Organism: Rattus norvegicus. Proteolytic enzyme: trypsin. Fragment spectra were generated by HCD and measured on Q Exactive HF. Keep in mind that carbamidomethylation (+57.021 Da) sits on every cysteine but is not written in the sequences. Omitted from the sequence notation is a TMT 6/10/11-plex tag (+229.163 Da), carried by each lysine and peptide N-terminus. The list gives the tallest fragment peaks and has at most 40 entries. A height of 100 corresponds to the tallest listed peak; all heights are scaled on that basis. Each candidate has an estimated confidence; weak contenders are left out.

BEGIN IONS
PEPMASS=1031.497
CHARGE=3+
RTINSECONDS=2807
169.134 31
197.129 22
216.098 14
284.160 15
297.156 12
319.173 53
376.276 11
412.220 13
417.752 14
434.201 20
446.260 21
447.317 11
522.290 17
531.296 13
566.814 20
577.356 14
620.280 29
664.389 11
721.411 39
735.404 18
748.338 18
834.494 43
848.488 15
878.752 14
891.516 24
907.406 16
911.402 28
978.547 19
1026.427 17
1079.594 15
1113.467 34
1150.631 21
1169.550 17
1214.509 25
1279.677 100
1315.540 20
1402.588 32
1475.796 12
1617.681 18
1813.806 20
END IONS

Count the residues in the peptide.
The peptide is 27 residues long.

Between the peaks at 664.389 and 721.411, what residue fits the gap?
The match is glycine (G): gap 57.022, residue mass 57.021.

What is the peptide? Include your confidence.
SIFSGIGSTAEPVSQSTTSDYQWDGSR (confidence 99%)

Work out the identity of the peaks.
ion	m/z
y3	319.173
y4	434.201
y5	620.280
y6	748.338
y7	911.402
y8	1026.427
y9	1113.467
y10	1214.509
y12	1402.588
y14	1617.681
y16	1813.806
y16++	907.406
b3	577.356
b4	664.389
b5	721.411
b6	834.494
b7	891.516
b8	978.547
b9	1079.594
b10	1150.631
b11	1279.677
b13	1475.796
int. PV-CO	169.134
int. PV	197.129
int. SQ	216.098
int. PVS	284.160
int. PVSQ	412.220

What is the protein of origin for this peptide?
Protein LYRIC (Mtdh, Q9Z1W6), residues 343 to 369.

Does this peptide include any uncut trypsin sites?
No, none.